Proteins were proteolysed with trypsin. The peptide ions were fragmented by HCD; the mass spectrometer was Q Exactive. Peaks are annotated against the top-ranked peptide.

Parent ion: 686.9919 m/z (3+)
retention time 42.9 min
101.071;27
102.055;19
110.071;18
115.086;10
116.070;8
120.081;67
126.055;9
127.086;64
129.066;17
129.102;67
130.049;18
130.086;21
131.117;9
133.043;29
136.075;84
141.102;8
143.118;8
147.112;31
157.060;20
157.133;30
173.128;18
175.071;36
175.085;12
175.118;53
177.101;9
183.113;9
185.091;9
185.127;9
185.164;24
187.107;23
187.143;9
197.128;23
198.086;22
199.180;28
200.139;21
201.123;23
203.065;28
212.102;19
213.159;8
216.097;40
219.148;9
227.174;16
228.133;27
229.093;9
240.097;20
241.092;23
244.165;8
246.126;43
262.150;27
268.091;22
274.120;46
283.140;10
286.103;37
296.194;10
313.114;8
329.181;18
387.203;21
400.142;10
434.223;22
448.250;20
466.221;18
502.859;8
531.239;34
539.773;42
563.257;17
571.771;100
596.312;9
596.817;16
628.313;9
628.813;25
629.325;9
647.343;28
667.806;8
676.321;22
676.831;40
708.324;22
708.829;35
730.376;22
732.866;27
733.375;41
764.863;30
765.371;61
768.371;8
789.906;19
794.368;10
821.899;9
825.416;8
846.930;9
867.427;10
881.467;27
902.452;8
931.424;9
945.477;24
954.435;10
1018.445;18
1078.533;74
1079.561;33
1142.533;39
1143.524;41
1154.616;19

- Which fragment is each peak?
  175.12 is y1 +R; 262.15 is y2 +S; 448.25 is y4 +SV; 647.34 is y6 +QA; 794.37 is y7 +M[+15.9949]; 931.42 is y8 +H; 466.22 is y8++; 1142.53 is y10 +PN; 571.77 is y10++; 628.31 is y11++ +L; 708.32 is y12++ +C[+57.0215]; 764.86 is y13++ +L; 203.07 is b2 +DS; 531.24 is b5 +TNL; 629.33 is y6-H2O; 434.22 is y8-CH4SO++; 1078.53 is y10-CH4SO; 539.77 is y10-CH4SO++; 563.26 is y10-NH3++; 596.31 is y11-CH4SO++; 732.87 is y13-CH4SO++; 286.10 is b3-H2O; 400.14 is b4-H2O; 175.07 is a2; 329.18 is int. TNL; 387.20 is int. LLC[+57.0215]; 101.07 is immonium Q; 110.07 is immonium H; 133.04 is immonium C(cam); 708.83 is y12++ 13C; 733.38 is y13-CH4SO++ 13C

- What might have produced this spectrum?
  DSTNLLC[+57.0215]LPNHM[+15.9949]QASVSR
How sure: near certain